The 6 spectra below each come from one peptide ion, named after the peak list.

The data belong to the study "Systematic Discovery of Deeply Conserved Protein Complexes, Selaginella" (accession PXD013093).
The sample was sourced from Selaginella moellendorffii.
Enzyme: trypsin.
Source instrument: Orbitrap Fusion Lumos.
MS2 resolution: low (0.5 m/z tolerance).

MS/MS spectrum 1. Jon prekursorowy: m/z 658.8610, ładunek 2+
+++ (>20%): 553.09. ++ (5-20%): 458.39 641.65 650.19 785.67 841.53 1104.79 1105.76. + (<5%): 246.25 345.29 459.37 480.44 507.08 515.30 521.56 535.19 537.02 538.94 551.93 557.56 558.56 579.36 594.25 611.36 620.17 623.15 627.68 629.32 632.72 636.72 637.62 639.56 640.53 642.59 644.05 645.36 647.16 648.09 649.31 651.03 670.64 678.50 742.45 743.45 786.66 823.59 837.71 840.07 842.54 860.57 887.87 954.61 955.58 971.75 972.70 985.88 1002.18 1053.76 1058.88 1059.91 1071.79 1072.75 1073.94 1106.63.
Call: LVPDDVVVSM[+15.9949]VK, probable, 90%
Modifications: oxidation on M10
Molecular formula: C58H101N13O19S
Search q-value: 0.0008
Measured neutral mass: 1315.707 Da
Order not shown by the fragments: L1-V2, P3-V8, S9-M10, V11-K12
Labelled peaks:
* 246.25 = y2
* 480.44 = y4
* 553.09 = y10^2+
* 650.19 = precursor-H2O^2+
* 1104.79 = y10
* 1105.76 = y10 isotope

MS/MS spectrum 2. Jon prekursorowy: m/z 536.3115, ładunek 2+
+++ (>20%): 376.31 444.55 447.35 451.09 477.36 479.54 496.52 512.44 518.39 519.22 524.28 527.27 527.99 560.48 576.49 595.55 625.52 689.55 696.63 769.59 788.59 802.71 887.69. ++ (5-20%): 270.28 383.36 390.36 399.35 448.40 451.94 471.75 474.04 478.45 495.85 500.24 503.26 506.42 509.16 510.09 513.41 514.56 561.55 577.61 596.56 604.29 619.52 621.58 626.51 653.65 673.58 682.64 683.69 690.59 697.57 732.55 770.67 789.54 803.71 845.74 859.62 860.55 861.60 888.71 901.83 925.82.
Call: AIVDILGSQR, confident, 99%
Modifications: none
Molecular formula: C46H82N14O15
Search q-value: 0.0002
Measured neutral mass: 1070.608 Da
Order not shown by the fragments: A1-I2, Q9-R10
Labelled peaks:
* 390.36 = y3
* 399.35 = b4
* 444.55 = y8^2+
* 447.35 = y4
* 448.40 = y4 isotope
* 512.44 = b5
* 513.41 = b5 isotope
* 527.27 = precursor-H2O^2+
* 560.48 = y5
* 561.55 = y5 isotope
* 625.52 = b6
* 626.51 = b6 isotope
* 673.58 = y6
* 682.64 = b7
* 683.69 = b7 isotope
* 769.59 = b8
* 788.59 = y7
* 789.54 = y7 isotope
* 887.69 = y8
* 888.71 = y8 isotope

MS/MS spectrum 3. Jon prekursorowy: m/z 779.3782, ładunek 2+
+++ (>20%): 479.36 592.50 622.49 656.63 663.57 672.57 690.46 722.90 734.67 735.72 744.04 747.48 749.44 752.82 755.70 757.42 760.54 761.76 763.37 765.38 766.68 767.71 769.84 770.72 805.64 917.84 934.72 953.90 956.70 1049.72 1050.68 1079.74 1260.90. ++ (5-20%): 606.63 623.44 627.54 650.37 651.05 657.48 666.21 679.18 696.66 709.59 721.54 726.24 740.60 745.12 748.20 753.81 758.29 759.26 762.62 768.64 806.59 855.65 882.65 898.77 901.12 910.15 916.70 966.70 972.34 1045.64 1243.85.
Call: ITFM[+15.9949]DEAAAISSASK, confident, 99%
Modifications: oxidation on M4
Molecular formula: C66H108N16O25S
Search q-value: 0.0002
Measured neutral mass: 1556.742 Da
Order not shown by the fragments: F3-M4, S11-K15
Labelled peaks:
* 479.36 = y5
* 592.50 = y6
* 663.57 = y7
* 672.57 = y13^2+
* 722.90 = y14^2+
* 734.67 = y8
* 770.72 = precursor-H2O^2+
* 805.64 = y9
* 806.59 = y9 isotope
* 934.72 = y10
* 966.70 = b9
* 1049.72 = y11
* 1050.68 = y11 isotope
* 1079.74 = b10

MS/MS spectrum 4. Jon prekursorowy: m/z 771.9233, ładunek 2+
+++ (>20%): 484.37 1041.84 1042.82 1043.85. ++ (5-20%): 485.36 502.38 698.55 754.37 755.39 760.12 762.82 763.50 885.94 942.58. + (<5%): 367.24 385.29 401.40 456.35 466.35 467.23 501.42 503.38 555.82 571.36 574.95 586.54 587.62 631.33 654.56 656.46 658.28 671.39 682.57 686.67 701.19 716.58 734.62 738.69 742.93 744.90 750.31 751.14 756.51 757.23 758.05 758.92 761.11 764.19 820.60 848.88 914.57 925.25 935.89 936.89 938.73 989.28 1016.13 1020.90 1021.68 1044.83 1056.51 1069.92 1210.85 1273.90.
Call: DLSSVPDIESVIIR, probable, 90%
Modifications: none
Molecular formula: C67H115N17O24
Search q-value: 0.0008
Protein: Cullin-associated NEDD8-dissociated protein 1 (SELMODRAFT_142797, D8QSE9)
Protein positions: 844-857
Measured neutral mass: 1541.832 Da
Order not shown by the fragments: D1-V5, P6-I8, S10-V11, I12-R14
Labelled peaks:
* 385.29 = b4-H2O
* 401.40 = y3
* 484.37 = b5-H2O
* 485.36 = b5-H2O isotope
* 502.38 = b5
* 503.38 = b5 isotope
* 587.62 = y5
* 716.58 = y6
* 938.73 = b9-H2O
* 1041.84 = y9
* 1042.82 = y9 isotope
* 1210.85 = y11-NH3

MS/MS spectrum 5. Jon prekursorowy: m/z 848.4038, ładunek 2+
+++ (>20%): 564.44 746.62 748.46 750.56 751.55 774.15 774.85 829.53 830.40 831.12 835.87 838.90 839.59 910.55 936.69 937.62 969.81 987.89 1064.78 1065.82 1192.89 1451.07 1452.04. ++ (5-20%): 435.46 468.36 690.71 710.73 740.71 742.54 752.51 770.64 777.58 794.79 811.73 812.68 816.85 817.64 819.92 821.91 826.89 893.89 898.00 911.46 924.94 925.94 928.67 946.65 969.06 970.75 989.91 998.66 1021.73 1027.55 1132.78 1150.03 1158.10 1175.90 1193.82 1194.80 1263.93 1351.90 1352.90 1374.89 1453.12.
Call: ESESAQQSVWELFR, confident, 99%
Modifications: none
Molecular formula: C74H110N20O26
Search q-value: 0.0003
Measured neutral mass: 1694.793 Da
Order not shown by the fragments: E1-S2, E3-S4, S8-V9, F13-R14
Labelled peaks:
* 435.46 = y3
* 564.44 = y4
* 740.71 = y12^2+
* 742.54 = b7-H2O
* 750.56 = y5
* 751.55 = y5 isotope
* 829.53 = b8-H2O
* 839.59 = precursor-H2O^2+
* 936.69 = y7
* 937.62 = y7 isotope
* 946.65 = b9
* 1064.78 = y8
* 1065.82 = y8 isotope
* 1132.78 = b10
* 1192.89 = y9
* 1193.82 = y9 isotope
* 1263.93 = y10
* 1374.89 = b12

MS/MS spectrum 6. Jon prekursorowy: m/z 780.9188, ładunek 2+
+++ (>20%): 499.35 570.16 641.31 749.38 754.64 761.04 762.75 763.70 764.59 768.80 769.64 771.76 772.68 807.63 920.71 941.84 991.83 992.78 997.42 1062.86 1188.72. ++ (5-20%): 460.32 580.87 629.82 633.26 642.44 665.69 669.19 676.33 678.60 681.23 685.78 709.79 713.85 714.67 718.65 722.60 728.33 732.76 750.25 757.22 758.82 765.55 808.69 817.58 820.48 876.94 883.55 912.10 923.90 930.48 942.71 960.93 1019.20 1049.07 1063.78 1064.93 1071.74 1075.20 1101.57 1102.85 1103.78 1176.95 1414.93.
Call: GGEAAIAAIEM[+15.9949]ASLLK, confident, 99%
Modifications: oxidation on M11
Molecular formula: C67H117N17O23S
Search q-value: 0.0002
Protein: 6,7-dimethyl-8-ribityllumazine synthase (SELMODRAFT_154058, D8SBQ1)
Protein positions: 195-210
Measured neutral mass: 1559.823 Da
Order not shown by the fragments: G1-I6, M11-A12
Labelled peaks:
* 460.32 = y4
* 499.35 = b6
* 641.31 = b8
* 678.60 = y6
* 754.64 = b9
* 771.76 = precursor-H2O^2+
* 807.63 = y7
* 883.55 = b10
* 920.71 = y8
* 991.83 = y9
* 1062.86 = y10
* 1063.78 = y10 isotope
* 1101.57 = b12
* 1188.72 = b13
* 1414.93 = b15